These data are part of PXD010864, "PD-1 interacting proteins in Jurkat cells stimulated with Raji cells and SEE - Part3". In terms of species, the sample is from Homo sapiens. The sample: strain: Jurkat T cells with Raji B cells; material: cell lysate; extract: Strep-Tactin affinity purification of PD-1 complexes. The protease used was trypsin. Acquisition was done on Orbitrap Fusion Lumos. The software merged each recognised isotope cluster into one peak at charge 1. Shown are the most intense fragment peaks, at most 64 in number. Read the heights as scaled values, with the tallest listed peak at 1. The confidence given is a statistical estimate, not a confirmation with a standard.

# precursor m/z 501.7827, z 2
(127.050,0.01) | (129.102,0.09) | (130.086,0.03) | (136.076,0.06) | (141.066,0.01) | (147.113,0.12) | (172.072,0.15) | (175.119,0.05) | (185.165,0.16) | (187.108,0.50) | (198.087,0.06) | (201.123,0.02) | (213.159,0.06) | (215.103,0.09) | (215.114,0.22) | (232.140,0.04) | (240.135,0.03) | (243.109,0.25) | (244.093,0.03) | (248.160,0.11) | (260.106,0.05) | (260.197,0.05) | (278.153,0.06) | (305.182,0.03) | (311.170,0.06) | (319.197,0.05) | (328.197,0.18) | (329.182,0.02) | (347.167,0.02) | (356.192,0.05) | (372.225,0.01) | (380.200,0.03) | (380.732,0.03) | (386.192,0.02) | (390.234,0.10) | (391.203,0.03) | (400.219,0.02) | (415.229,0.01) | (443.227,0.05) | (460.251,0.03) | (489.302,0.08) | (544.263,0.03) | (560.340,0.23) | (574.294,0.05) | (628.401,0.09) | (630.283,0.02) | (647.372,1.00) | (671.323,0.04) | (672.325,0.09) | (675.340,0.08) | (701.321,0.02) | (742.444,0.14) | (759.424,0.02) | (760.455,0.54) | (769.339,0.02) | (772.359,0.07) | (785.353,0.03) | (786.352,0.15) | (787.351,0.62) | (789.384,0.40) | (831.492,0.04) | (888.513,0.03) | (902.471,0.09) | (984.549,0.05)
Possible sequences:
1) GGGALSAVAATK 0.99
Modified residues: none; Formula: C42H75N13O15; Calculated monoisotopic mass: 1001.5506 Da; Precursor error: +0.3 ppm; Source protein: Signal recognition particle subunit SRP54 (SRP54, P61011); Observed mass: 1001.551 Da
Fragment ions: y1 = 147.113, y2 = 248.160, y3 = 319.197, y4 = 390.234, y5 = 489.302, y6 = 560.340, y7 = 647.372, y8 = 760.455, y8^2 = 380.732, y9 = 831.492, y10 = 888.513, b3 = 172.072, b4 = 243.109, b5 = 356.192, b6 = 443.227, y1-H2O = 129.102, y1-NH3 = 130.086, y4-H2O = 372.225, y8-H2O = 742.444, a4 = 215.114, a5 = 328.197, a6 = 415.229, LS internal = 201.123, GALS internal = 329.182